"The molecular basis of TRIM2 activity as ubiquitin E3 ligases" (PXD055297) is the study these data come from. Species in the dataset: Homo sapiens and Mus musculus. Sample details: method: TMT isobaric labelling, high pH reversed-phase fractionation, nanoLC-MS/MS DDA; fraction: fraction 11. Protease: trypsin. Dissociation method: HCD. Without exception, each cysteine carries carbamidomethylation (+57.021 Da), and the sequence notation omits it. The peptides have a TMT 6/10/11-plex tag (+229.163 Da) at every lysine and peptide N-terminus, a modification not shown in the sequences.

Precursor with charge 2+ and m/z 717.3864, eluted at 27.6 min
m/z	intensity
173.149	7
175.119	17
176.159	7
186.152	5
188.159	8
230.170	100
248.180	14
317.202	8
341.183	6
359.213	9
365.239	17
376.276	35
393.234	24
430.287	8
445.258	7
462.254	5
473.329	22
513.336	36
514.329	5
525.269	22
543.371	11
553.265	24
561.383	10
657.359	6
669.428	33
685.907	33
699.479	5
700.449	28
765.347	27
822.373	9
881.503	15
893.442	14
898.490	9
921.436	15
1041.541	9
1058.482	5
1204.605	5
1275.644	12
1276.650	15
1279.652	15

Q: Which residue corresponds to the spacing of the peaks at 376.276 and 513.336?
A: The residue mass of histidine (H) is 137.059, which matches the gap of 137.060.

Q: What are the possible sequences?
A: YCPDGVHK
Conf.: secure

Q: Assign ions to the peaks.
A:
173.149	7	unknown
175.119	17	unknown
176.159	7	unknown
186.152	5	unknown
188.159	8	unknown
230.170	100	cleaved tag
248.180	14	unknown
317.202	8	unknown
341.183	6	unknown
359.213	9	unknown
365.239	17	a1
376.276	35	y1
393.234	24	b1
430.287	8	unknown
445.258	7	unknown
462.254	5	unknown
473.329	22	unknown
513.336	36	y2
514.329	5	unknown
525.269	22	a2
543.371	11	unknown
553.265	24	b2
561.383	10	unknown
657.359	6	unknown
669.428	33	y4
685.907	33	unknown
699.479	5	unknown
700.449	28	unknown
765.347	27	b4
822.373	9	b5
881.503	15	y6
893.442	14	a6
898.490	9	unknown
921.436	15	b6
1041.541	9	y7
1058.482	5	b7
1204.605	5	unknown
1275.644	12	unknown
1276.650	15	unknown
1279.652	15	unknown